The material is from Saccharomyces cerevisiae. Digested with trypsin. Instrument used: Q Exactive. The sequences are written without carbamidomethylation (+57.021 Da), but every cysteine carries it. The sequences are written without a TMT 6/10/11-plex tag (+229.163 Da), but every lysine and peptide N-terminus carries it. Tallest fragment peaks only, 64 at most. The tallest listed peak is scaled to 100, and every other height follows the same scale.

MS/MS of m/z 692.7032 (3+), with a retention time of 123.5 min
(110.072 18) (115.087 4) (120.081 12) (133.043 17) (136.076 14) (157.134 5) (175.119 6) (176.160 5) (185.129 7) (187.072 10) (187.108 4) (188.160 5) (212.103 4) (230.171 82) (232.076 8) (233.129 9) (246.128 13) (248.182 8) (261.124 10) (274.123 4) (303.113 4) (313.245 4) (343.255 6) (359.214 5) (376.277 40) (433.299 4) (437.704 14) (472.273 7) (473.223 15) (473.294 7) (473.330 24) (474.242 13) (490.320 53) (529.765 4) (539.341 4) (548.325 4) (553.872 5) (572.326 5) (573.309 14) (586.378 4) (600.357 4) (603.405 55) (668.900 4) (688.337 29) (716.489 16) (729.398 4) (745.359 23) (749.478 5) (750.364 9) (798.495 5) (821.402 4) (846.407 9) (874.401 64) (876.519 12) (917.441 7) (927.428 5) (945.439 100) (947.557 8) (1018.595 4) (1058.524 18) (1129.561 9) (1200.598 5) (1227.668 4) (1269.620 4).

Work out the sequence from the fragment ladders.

For precursor m/z 692.7032 and charge 3+: neutral mass 2075.088 Da.

Series: y; read from: C-terminus; start: water plus a proton (19.018):
y1 376.277: +357.259 = K(+229.16)
y2 490.320: +114.043 = N
y3 603.405: +113.085 = L/I
y4 716.489: +113.084 = L/I
y5 876.519: +160.030 = C(+57.02)
y6 947.557: +71.038 = A
y7 1018.595: +71.038 = A
Interval from the last y ion to the full peptide (MH+): 1057.50 = an unread stretch

The b series is read from the N-terminus and starts from a proton (1.007):
b1 359.214: +358.207 = E with the terminal +229.16
b2 474.242: +115.028 = D
b3 573.309: +99.067 = V
b4 688.337: +115.028 = D
b5 745.359: +57.022 = G
b6 874.401: +129.042 = E
b7 945.439: +71.038 = A
b8 1058.524: +113.085 = L/I
b9 1129.561: +71.037 = A
b10 1200.598: +71.037 = A

The matching peptide is EDVDGEALAACILNK; 2075.097 Da is its calculated mass. The masses do not tell L from I, so that choice is not read from the ladders.

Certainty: 99%
Peak assignments:
* 133.043 = immonium C(cam)
* 157.134 = int. AL-CO
* 185.129 = int. AL
* 187.072 = int. GE
* 230.171 = intact tag
* 232.076 = int. AC
* 246.128 = int. CI-CO
* 274.123 = int. CI
* 303.113 = int. AAC
* 359.214 = b1
* 376.277 = y1
* 473.294 = y2-NH3
* 474.242 = b2
* 490.320 = y2
* 573.309 = b3
* 586.378 = y3-NH3
* 603.405 = y3
* 688.337 = b4
* 716.489 = y4
* 745.359 = b5
* 846.407 = a6
* 874.401 = b6
* 876.519 = y5
* 917.441 = a7
* 927.428 = b7-H2O
* 945.439 = b7
* 947.557 = y6
* 1018.595 = y7
* 1058.524 = b8
* 1129.561 = b9
* 1200.598 = b10